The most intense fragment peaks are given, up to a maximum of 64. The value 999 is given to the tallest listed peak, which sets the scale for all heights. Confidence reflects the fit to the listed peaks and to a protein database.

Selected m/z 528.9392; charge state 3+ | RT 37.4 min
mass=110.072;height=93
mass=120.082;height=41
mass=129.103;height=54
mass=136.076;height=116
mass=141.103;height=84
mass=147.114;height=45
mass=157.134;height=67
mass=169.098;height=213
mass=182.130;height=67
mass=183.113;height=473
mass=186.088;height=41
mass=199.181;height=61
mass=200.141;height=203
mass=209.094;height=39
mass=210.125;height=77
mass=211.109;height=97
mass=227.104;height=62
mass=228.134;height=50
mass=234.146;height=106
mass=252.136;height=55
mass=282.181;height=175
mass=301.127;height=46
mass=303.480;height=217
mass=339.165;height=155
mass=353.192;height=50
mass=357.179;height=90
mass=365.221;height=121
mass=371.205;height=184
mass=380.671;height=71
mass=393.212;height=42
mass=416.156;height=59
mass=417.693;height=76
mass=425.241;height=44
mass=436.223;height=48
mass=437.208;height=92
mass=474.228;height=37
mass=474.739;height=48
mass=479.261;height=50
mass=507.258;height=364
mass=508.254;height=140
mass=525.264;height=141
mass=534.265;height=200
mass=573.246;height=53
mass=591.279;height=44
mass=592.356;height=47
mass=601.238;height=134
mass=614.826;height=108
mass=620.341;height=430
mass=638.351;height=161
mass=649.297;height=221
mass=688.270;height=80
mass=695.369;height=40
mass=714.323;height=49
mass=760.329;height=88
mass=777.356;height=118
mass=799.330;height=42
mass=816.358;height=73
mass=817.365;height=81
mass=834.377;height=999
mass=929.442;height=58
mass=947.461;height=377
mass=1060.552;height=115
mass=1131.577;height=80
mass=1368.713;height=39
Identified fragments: 147.114 is y1; 234.146 is y2; 371.205 is y3; 534.265 is y4; 649.297 is y5; 777.356 is y6; 834.377 is y7; 417.693 is y7++; 947.461 is y8; 474.228 is y8++; 1060.552 is y9; 1131.577 is y10; 614.826 is y11++; 228.134 is b2; 357.179 is b3; 525.264 is b5; 638.351 is b6; 129.103 is y1-H2O; 353.192 is y3-H2O; 760.329 is y6-NH3; 380.671 is y6-NH3++; 816.358 is y7-H2O; 929.442 is y8-H2O; 210.125 is b2-H2O; 211.109 is b2-NH3; 339.165 is b3-H2O; 436.223 is b4-H2O; 437.208 is b4-NH3; 507.258 is b5-H2O; 620.341 is b6-H2O; 200.141 is a2; 141.103 is int(PA-CO); 169.098 is int(PA); 186.088 is int(GQ); 209.094 is int(EP-H2O); 227.104 is int(EP); 282.181 is int(PAL); 416.156 is int(DYH); 110.072 is imm H; 136.076 is imm Y
Leading candidate: QVEPALLGQDYHSK, probability 99%
Molecular formula: C70H109N19O23
Precursor error: +0.9 ppm
Explained intensity: 74%
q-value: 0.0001
Source protein: Glutamate--cysteine ligase (Gclc, Q9W3K5)
Protein positions: 680-693
Measured neutral mass: 1583.796 Da
Order not fixed by the main ion series: Q1-V2

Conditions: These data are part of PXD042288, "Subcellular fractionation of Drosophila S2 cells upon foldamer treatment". The sample derives from Drosophila melanogaster. Experimental condition: material: cultured cells; medium: Schneider's Drosophila medium; time: 48 h. The proteins were cleaved with trypsin. Acquisition details: instrument Q Exactive HF, fragmentation HCD.